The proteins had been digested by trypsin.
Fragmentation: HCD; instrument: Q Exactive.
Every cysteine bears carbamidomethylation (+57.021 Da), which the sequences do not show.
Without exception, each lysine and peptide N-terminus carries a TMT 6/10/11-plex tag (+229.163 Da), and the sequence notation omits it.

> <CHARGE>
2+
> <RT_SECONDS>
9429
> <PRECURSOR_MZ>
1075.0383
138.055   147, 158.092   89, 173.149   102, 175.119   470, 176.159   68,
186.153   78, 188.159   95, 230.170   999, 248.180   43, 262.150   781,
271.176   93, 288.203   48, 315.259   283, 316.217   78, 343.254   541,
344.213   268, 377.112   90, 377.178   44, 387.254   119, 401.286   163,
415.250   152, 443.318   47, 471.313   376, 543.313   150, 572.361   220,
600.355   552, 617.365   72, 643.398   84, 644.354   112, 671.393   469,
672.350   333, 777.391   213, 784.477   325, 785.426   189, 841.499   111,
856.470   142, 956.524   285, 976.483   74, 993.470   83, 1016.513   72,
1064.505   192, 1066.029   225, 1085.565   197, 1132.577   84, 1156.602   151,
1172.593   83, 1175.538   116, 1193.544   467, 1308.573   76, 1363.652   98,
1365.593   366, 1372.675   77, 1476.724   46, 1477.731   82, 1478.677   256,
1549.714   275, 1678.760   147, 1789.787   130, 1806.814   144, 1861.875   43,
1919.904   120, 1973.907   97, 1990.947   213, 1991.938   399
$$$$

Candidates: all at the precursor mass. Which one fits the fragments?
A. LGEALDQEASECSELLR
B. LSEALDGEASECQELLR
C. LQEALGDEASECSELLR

(C)
Count the b and y ions that match: 17 for A, 6 for B and 25 for C.

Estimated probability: 0.99
Matched peaks:
y1: 175.119
y2: 288.203
y3: 401.286
y5: 617.365
y6: 777.391
y8: 993.470
y9: 1064.505
y10: 1193.544
y11: 1308.573
y12: 1365.593
y13: 1478.677
y14: 1549.714
y15: 1678.760
y16: 1806.814
b1: 343.254
b2: 471.313
b3: 600.355
b4: 671.393
b5: 784.477
b6: 841.499
b7: 956.524
b8: 1085.565
b9: 1156.602
b11: 1372.675
b15: 1861.875
y1-17: 158.092
y2-17: 271.176
y10-18: 1175.538
y16-17: 1789.787
a1: 315.259
a2: 443.318
a3: 572.361
a4: 643.398
p-18^2: 1066.029
int. SEC: 377.112
whole tag: 230.170